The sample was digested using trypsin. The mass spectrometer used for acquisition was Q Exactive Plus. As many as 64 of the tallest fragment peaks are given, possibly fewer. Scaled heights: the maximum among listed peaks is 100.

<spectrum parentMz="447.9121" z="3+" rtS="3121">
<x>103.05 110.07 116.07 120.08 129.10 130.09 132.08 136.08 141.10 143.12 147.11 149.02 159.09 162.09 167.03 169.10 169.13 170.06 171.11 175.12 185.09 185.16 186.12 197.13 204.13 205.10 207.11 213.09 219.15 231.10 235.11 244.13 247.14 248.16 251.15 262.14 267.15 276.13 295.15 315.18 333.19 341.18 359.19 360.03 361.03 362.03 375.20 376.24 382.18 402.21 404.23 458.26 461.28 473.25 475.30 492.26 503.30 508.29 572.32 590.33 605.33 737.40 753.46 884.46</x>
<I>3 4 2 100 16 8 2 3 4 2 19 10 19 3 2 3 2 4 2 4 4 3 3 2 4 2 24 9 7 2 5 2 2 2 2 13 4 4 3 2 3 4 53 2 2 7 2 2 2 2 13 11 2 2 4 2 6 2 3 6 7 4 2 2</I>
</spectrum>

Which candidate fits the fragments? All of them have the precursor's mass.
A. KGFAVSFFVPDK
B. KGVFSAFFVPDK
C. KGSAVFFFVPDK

The answer is A. The counts of b and y ions that match are 12 for A, 9 for B and 9 for C.

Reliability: very high
Fragment annotation:
mz,ion
120.08,Imm-F
129.10,y1-H2O
130.09,y1-NH3
143.12,internal AV-CO
147.11,y1
169.10,b2-NH3
169.13,internal VP-CO
171.11,internal AV
185.09,internal PD-CO
186.12,b2
197.13,internal VP
205.10,internal GF
207.11,internal SF-CO
213.09,internal PD
219.15,internal FV-CO
235.11,internal SF
244.13,y2-H2O
247.14,internal FV
262.14,y2
267.15,internal FF-CO
276.13,internal GFA
295.15,internal FF
315.18,b3-H2O
333.19,b3
341.18,y3-H2O
359.19,y3
375.20,internal GFAV
376.24,a4
382.18,internal SFF
404.23,b4
458.26,y4
475.30,a5
503.30,b5
572.32,b6-H2O
590.33,b6
605.33,y5
737.40,b7
884.46,b8